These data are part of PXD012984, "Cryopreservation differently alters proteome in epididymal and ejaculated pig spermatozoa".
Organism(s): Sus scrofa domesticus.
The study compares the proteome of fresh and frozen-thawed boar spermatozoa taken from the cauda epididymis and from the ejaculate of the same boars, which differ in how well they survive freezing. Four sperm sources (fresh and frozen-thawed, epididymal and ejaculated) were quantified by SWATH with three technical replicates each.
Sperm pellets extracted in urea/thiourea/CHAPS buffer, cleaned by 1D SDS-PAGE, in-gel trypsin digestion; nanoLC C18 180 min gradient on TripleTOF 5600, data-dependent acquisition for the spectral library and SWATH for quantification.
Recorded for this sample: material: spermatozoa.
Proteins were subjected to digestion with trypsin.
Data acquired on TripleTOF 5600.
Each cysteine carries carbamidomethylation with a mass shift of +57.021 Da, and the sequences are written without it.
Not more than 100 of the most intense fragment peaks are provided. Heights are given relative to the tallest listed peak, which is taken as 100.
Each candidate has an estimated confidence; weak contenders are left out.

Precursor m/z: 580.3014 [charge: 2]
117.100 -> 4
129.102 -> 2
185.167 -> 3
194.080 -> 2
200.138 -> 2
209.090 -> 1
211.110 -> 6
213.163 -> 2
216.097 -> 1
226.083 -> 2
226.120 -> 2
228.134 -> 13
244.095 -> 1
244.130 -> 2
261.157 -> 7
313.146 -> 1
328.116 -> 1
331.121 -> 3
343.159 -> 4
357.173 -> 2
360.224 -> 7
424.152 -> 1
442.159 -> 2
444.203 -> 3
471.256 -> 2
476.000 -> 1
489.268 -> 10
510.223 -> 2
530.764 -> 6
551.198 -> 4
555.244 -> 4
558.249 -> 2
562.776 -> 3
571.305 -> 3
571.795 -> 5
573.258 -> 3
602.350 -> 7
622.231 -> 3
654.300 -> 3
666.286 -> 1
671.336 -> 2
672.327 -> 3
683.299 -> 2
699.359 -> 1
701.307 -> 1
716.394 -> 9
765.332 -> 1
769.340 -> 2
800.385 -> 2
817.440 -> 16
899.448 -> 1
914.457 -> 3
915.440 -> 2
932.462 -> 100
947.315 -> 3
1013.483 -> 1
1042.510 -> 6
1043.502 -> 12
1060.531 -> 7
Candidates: {"VQDTNLEVNK": "99%"}
Calculated mass: 1158.5881 Da
Matched intensity: 81%
Bonds covered: 9 of 9
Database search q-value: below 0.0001
From protein: Testis specific 10 (TSGA10, A0A8D1HWX1)
Taxon: Sus scrofa
Residues the ladder does not order: none
Peaks accounted for: 261.157: y2, 360.224: y3, 489.268: y4, 602.350: y5, 716.394: y6, 817.440: y7, 932.462: y8, 1060.531: y9, 530.764: y9²⁺, 228.134: b2, 343.159: b3, 444.203: b4, 558.249: b5, 671.336: b6, 800.385: b7, 899.448: b8, 1013.483: b9, 129.102: y1-H2O, 244.130: y2-NH3, 471.256: y4-H2O, 699.359: y6-NH3, 914.457: y8-H2O, 915.440: y8-NH3, 1042.510: y9-H2O, 1043.502: y9-NH3, 211.110: b2-NH3, 654.300: b6-NH3, 200.138: a2, 571.305: prec-H2O²⁺, 571.795: prec-NH3²⁺, 216.097: TN internal